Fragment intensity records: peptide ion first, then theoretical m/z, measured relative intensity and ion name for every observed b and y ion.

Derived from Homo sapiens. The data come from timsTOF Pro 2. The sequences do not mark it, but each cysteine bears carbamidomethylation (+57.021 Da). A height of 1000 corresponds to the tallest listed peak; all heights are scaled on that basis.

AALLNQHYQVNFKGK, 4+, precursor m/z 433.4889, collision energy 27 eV
    mz:332.229 ab:1000 ion:y3
    mz:479.298 ab:527 ion:y4
    mz:593.341 ab:412 ion:y5
    mz:611.351 ab:685 ion:b6
    mz:681.849 ab:709 ion:y11²⁺
    mz:692.409 ab:267 ion:y6
    mz:738.391 ab:661 ion:y12²⁺
    mz:983.531 ab:497 ion:y8

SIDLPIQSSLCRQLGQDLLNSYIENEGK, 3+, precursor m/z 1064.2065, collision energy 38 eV
    mz:316.150 ab:470 ion:b3
    mz:333.177 ab:425 ion:y3
    mz:429.234 ab:384 ion:b4
    mz:447.220 ab:566 ion:y4
    mz:576.262 ab:379 ion:y5
    mz:639.371 ab:375 ion:b6
    mz:689.346 ab:653 ion:y6
    mz:749.888 ab:498 ion:b13²⁺
    mz:761.873 ab:438 ion:y13²⁺
    mz:767.430 ab:237 ion:b7
    mz:790.384 ab:365 ion:y14²⁺
    mz:852.410 ab:292 ion:y7
    mz:898.970 ab:384 ion:b16²⁺
    mz:939.442 ab:320 ion:y8
    mz:941.494 ab:375 ion:b9
    mz:956.483 ab:808 ion:b17²⁺
    mz:1013.025 ab:375 ion:b18²⁺
    mz:1053.485 ab:1000 ion:y9
    mz:1054.578 ab:233 ion:b10
    mz:1069.021 ab:260 ion:y18²⁺
    mz:1069.567 ab:625 ion:b19²⁺
    mz:1126.589 ab:251 ion:b20²⁺
    mz:1166.569 ab:219 ion:y10
    mz:1170.105 ab:219 ion:b21²⁺
    mz:1212.595 ab:365 ion:y21²⁺
    mz:1214.609 ab:205 ion:b11
    mz:1279.653 ab:370 ion:y11
    mz:1308.178 ab:429 ion:b23²⁺
    mz:1372.700 ab:219 ion:b24²⁺
    mz:1381.693 ab:151 ion:y24²⁺
    mz:1394.680 ab:215 ion:y12
    mz:1429.721 ab:274 ion:b25²⁺
    mz:1495.748 ab:384 ion:y26²⁺
    mz:1579.760 ab:178 ion:y14
    mz:1611.852 ab:233 ion:b14

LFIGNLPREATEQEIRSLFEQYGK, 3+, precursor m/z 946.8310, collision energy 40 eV
    mz:367.198 ab:899 ion:y3
    mz:495.256 ab:924 ion:y4
    mz:771.367 ab:790 ion:y6
    mz:964.473 ab:428 ion:y16²⁺
    mz:978.021 ab:1000 ion:b17²⁺
    mz:1172.618 ab:538 ion:b20²⁺
    mz:1204.614 ab:101 ion:y20²⁺
    mz:1233.125 ab:630 ion:y21²⁺
    mz:1236.648 ab:546 ion:b21²⁺
    mz:1289.667 ab:521 ion:y22²⁺
    mz:1346.690 ab:748 ion:b23²⁺

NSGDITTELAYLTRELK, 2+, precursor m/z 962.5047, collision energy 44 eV
    mz:374.131 ab:537 ion:b4
    mz:487.215 ab:621 ion:b5
    mz:545.341 ab:1000 ion:y4
    mz:646.388 ab:790 ion:y5
    mz:759.472 ab:621 ion:y6
    mz:922.536 ab:610 ion:y7
    mz:931.437 ab:558 ion:b9
    mz:1278.621 ab:674 ion:b12
    mz:1437.795 ab:726 ion:y12

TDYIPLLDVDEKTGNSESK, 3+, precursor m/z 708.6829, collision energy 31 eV
    mz:217.082 ab:358 ion:b2
    mz:380.145 ab:992 ion:b3
    mz:450.219 ab:174 ion:y4
    mz:493.229 ab:297 ion:b4
    mz:590.282 ab:147 ion:b5
    mz:597.286 ab:339 ion:y11²⁺
    mz:654.799 ab:297 ion:y12²⁺
    mz:703.366 ab:316 ion:b6
    mz:711.341 ab:171 ion:y13²⁺
    mz:767.883 ab:281 ion:y14²⁺
    mz:816.410 ab:1000 ion:y15²⁺
    mz:850.427 ab:166 ion:y8
    mz:872.952 ab:332 ion:y16²⁺
    mz:931.477 ab:240 ion:b8
    mz:954.483 ab:613 ion:y17²⁺
    mz:1011.997 ab:411 ion:y18²⁺
    mz:1094.496 ab:155 ion:y10
    mz:1193.564 ab:274 ion:y11
    mz:1308.591 ab:121 ion:y12

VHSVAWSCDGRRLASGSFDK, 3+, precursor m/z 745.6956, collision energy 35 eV
    mz:237.135 ab:925 ion:b2
    mz:277.134 ab:801 ion:y5²⁺
    mz:324.167 ab:702 ion:b3
    mz:494.272 ab:360 ion:b5
    mz:597.323 ab:286 ion:y11²⁺
    mz:680.352 ab:124 ion:b6
    mz:824.415 ab:62 ion:y8
    mz:841.913 ab:727 ion:b15²⁺
    mz:871.407 ab:428 ion:y15²⁺
    mz:906.926 ab:422 ion:y16²⁺
    mz:927.414 ab:801 ion:b8
    mz:956.460 ab:665 ion:y17²⁺
    mz:987.474 ab:658 ion:b18²⁺
    mz:999.976 ab:1000 ion:y18²⁺
    mz:1042.441 ab:541 ion:b9
    mz:1044.987 ab:696 ion:b19²⁺
    mz:1068.506 ab:516 ion:y19²⁺

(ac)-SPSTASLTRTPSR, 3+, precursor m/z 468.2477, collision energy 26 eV
    mz:415.746 ab:604 ion:y7²⁺
    mz:459.262 ab:655 ion:y8²⁺
    mz:494.780 ab:554 ion:y9²⁺
    mz:573.251 ab:452 ion:b6
    mz:588.820 ab:842 ion:y11²⁺
    mz:717.400 ab:1000 ion:y6
    mz:830.484 ab:537 ion:y7
    mz:917.516 ab:243 ion:y8
    mz:988.553 ab:153 ion:y9

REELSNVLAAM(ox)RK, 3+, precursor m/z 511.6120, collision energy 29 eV
    mz:286.151 ab:342 ion:b2
    mz:353.207 ab:326 ion:y6²⁺
    mz:365.180 ab:432 ion:b6²⁺
    mz:402.742 ab:461 ion:y7²⁺
    mz:414.714 ab:483 ion:b7²⁺
    mz:415.194 ab:639 ion:b3
    mz:450.249 ab:239 ion:y3
    mz:459.763 ab:225 ion:y8²⁺
    mz:503.279 ab:247 ion:y9²⁺
    mz:521.286 ab:305 ion:y4
    mz:528.278 ab:369 ion:b4
    mz:592.324 ab:522 ion:y5
    mz:615.310 ab:300 ion:b5
    mz:624.342 ab:525 ion:y11²⁺
    mz:688.864 ab:326 ion:y12²⁺
    mz:693.862 ab:252 ion:b12²⁺
    mz:705.408 ab:668 ion:y6
    mz:729.353 ab:1000 ion:b6
    mz:804.476 ab:133 ion:y7
    mz:828.421 ab:867 ion:b7
    mz:918.519 ab:236 ion:y8
    mz:941.505 ab:127 ion:b8
    mz:1083.579 ab:196 ion:b10
    mz:1386.716 ab:24 ion:b12

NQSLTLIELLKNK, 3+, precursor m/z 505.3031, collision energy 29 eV
    mz:330.141 ab:432 ion:b3
    mz:389.251 ab:527 ion:y3
    mz:429.276 ab:1000 ion:y7²⁺
    mz:443.225 ab:635 ion:b4
    mz:485.818 ab:872 ion:y8²⁺
    mz:502.335 ab:351 ion:y4
    mz:536.342 ab:574 ion:y9²⁺
    mz:544.273 ab:703 ion:b5
    mz:592.884 ab:811 ion:y10²⁺
    mz:615.419 ab:446 ion:y5
    mz:636.400 ab:763 ion:y11²⁺
    mz:684.398 ab:439 ion:b12²⁺
    mz:744.461 ab:574 ion:y6
    mz:857.545 ab:648 ion:y7
    mz:970.630 ab:405 ion:y8